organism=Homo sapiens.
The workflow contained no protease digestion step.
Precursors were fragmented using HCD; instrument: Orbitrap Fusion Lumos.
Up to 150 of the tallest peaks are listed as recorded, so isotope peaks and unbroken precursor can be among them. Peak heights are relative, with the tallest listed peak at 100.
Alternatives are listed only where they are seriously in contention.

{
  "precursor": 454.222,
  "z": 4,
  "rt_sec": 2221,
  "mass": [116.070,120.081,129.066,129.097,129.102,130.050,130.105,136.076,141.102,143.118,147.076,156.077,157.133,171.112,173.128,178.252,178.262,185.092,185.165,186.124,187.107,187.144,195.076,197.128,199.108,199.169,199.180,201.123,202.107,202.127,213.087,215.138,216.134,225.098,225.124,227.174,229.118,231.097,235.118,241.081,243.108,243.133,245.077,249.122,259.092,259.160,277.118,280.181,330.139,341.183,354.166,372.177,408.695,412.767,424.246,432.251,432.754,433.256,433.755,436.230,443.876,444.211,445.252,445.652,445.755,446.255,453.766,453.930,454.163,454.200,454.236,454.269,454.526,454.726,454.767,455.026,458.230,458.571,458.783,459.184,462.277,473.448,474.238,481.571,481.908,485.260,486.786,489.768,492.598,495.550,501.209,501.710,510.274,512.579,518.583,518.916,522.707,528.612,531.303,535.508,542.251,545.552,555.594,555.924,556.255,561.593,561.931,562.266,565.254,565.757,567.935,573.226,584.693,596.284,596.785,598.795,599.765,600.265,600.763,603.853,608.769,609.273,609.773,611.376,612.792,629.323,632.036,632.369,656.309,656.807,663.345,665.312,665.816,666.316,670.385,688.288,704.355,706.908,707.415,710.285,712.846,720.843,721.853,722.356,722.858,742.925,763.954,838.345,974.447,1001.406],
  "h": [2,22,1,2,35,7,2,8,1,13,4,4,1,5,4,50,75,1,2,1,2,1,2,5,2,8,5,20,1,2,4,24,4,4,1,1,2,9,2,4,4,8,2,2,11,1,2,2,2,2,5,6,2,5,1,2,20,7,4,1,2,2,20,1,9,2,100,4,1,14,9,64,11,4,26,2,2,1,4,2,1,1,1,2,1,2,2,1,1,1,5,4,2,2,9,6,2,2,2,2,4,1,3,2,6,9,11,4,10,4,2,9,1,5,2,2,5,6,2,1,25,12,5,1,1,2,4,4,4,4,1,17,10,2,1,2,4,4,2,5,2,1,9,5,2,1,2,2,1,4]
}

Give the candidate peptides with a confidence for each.
1) LEELLSKYQHNESHS (prob. 99%)

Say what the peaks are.
immonium Y at 136.076, a2 at 215.138, y2-H2O at 225.098, b2-H2O at 225.124, y2 at 243.108, b2 at 243.133, y3 at 330.139, b3-H2O at 354.166, b3 at 372.177, y11 3+ at 443.876, y11 3+ iso1 at 444.211, y4 at 459.184, y12 3+ at 481.571, y12 3+ iso1 at 481.908, b4 at 485.260, y8 2+ at 501.209, y8 2+ iso1 at 501.710, y9 2+ at 565.254, y9 2+ iso1 at 565.757, y5 at 573.226, y10-H2O 2+ at 599.765, y10-H2O 2+ iso1 at 600.265, y10-H2O 2+ iso2 at 600.763, y10 2+ at 608.769, y10 2+ iso1 at 609.273, y10 2+ iso2 at 609.773, y11-H2O 2+ at 656.309, y11-H2O 2+ iso1 at 656.807, y11 2+ at 665.312, y11 2+ iso1 at 665.816, y11 2+ iso2 at 666.316, y6 at 710.285, y12-H2O 2+ at 712.846, y12 2+ at 721.853, y12 2+ iso1 at 722.356, y12 2+ iso2 at 722.858, y7 at 838.345, y8 at 1001.406